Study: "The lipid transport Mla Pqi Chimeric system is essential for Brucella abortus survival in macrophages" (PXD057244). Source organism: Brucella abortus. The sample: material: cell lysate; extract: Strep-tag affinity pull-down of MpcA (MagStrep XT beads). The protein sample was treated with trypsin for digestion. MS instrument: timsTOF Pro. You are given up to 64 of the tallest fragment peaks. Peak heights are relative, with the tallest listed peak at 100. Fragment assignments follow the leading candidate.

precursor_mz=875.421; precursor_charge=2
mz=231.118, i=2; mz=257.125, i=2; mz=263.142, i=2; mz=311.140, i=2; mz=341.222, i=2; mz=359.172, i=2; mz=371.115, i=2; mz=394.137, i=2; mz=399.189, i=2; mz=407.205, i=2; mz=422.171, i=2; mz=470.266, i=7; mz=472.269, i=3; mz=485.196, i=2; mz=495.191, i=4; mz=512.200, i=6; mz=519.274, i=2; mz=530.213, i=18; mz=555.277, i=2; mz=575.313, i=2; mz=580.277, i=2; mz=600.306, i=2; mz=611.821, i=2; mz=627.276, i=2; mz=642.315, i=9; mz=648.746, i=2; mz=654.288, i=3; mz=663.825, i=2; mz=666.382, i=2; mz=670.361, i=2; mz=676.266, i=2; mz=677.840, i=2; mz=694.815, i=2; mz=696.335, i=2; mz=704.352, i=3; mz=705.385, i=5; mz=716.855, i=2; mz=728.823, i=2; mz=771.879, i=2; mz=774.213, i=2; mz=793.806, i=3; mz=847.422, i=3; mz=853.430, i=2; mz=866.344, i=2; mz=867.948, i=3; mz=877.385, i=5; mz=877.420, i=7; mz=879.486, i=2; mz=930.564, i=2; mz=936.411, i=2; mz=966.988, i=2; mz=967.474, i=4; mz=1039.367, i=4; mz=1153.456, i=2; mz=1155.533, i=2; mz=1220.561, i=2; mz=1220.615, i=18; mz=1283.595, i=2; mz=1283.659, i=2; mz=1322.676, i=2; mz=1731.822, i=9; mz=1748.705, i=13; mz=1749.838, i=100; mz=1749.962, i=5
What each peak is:
519.274: y4
705.385: y6
967.474: y8
1220.615: y11
530.213: b5
627.276: b6
716.855: y13-NH3++
1749.838: parent
Interpretation: DGQQTPGVDFSVEDKK
Confidence: 90%
Modified residues: none
Formula: C74H116N20O29
Calculated mass: 1748.8217 Da
Share of listed intensity explained: 47%
Residues the ladder does not order: D1-T5, G7-V8, D9-F10, S11-V12, E13-K16